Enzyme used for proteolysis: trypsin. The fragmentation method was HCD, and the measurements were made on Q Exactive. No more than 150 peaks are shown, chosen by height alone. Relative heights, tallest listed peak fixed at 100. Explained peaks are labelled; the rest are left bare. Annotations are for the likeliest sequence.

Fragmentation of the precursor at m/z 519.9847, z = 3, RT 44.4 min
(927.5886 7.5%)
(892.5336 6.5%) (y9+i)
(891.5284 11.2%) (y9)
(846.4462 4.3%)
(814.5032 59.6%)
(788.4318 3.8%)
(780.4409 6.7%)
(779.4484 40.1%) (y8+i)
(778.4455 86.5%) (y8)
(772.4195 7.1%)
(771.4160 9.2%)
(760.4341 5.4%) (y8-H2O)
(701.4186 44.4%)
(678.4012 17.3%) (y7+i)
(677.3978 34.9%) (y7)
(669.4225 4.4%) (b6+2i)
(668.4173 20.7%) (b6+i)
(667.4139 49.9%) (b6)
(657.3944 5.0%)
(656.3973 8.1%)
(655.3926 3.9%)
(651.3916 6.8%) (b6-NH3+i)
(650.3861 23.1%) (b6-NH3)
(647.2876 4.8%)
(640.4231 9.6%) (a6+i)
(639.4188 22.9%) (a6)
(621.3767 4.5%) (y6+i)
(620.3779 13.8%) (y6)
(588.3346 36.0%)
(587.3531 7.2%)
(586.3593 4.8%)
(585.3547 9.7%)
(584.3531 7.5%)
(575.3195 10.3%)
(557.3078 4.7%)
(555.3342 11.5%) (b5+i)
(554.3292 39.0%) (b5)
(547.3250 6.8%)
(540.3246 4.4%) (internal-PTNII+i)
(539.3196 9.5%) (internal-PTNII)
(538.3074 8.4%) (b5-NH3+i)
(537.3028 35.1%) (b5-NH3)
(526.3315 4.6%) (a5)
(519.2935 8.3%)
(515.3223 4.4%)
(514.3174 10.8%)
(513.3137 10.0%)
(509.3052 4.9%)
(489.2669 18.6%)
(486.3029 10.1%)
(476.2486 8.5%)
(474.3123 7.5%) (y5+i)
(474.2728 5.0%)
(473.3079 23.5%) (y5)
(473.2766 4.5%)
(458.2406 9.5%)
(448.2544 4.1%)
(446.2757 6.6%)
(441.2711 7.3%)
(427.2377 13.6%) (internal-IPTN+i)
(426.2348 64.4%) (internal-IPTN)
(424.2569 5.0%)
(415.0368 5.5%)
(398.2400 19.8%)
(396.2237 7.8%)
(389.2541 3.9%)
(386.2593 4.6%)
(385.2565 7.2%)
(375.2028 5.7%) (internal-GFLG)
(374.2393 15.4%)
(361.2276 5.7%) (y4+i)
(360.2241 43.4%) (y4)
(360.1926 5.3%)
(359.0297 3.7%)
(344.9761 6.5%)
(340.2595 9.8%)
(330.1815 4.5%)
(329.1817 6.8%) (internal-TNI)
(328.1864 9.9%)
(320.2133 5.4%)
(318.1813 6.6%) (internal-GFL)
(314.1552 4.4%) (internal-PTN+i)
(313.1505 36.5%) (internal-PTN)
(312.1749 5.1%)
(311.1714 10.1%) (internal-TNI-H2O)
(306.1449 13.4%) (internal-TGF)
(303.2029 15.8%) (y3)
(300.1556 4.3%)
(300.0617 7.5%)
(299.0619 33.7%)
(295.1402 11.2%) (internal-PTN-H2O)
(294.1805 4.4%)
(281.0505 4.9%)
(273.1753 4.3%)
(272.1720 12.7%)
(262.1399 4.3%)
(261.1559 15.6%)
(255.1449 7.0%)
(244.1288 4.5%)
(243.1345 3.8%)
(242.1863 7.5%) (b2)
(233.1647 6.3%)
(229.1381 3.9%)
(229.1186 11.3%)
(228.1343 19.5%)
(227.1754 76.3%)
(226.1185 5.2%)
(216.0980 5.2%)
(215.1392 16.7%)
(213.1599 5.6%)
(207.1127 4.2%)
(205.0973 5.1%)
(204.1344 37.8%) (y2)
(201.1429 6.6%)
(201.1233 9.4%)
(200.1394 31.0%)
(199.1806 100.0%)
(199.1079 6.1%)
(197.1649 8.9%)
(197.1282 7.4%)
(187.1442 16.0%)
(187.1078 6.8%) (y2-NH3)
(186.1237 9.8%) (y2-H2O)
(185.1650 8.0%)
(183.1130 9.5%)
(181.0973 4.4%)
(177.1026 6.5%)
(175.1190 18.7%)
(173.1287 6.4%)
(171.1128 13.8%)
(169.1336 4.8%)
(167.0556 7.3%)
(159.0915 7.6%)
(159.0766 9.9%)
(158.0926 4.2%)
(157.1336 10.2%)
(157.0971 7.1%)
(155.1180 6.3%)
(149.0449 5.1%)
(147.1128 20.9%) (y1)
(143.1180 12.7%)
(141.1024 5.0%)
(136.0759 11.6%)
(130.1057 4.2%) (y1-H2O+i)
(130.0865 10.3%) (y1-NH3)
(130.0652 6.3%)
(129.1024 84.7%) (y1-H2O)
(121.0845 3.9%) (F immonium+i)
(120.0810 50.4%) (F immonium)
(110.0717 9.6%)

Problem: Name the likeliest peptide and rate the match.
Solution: KIPTNIITGFLGVGK 99%
Looks chimeric with: LLILVDLNK [z=2] - b2 at 227.1754, y2 at 261.1559, b3 at 340.2595, y3 at 374.2393, y4 at 489.2669, y5 at 588.3346, y6 at 701.4186, y7 at 814.5032, y8 at 927.5886